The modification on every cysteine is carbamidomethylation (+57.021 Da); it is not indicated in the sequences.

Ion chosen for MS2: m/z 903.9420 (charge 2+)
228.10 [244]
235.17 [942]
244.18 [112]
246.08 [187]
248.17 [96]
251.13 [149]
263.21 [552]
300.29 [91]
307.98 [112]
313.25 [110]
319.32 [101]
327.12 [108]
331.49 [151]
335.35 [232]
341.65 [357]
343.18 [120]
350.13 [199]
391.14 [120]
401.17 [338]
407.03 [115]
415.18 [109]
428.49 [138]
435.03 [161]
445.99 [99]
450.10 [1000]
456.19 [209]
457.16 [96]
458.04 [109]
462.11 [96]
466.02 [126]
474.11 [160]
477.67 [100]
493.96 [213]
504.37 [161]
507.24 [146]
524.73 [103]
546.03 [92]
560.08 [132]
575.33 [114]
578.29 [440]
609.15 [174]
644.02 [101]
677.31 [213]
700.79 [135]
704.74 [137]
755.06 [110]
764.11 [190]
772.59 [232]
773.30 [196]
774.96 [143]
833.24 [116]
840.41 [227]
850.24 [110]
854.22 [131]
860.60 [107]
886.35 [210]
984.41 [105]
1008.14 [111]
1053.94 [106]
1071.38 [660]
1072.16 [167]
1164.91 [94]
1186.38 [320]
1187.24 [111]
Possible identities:
1. VYSGTLDSGSYVKN[Deamidated]STK	98%
PTMs: deamidation on N14 | Chemical formula: C78H123N19O30 | Calculated mass: 1805.8683 Da | Matched intensity: 43% | Source protein: Elongation factor G (fusA, P80868) | Location: 329-345 | Organism: Bacillus subtilis | Observed mass: 1805.869 Da
Peak identities:
| m/z | ion |
|---|---|
| 450.10 | y4 |
| 235.17 | a2 |
| 1071.38 | y10 |
| 263.21 | b2 |
| 578.29 | y5 |
| 1186.38 | y11 |
| 335.35 | y3 |
| 840.41 | y7 |
| 677.31 | y6 |
| 350.13 | b3 |
| 700.79 | y13^2+ |
| 407.03 | b4 |
| 1187.24 | y11 isotope |
| 984.41 | y9 |
| 248.17 | y2 |

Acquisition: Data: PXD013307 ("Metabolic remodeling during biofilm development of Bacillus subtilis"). Biological source: Bacillus subtilis subsp. subtilis NCIB 3610 = ATCC 6051 = DSM 10. Sample conditions: strain: NCIB 3610; material: pellicle biofilm cells; time: 28 h. The digesting enzyme was trypsin. Fragmentation | HCD. Fragment masses are of low resolution, good to about 0.5 m/z.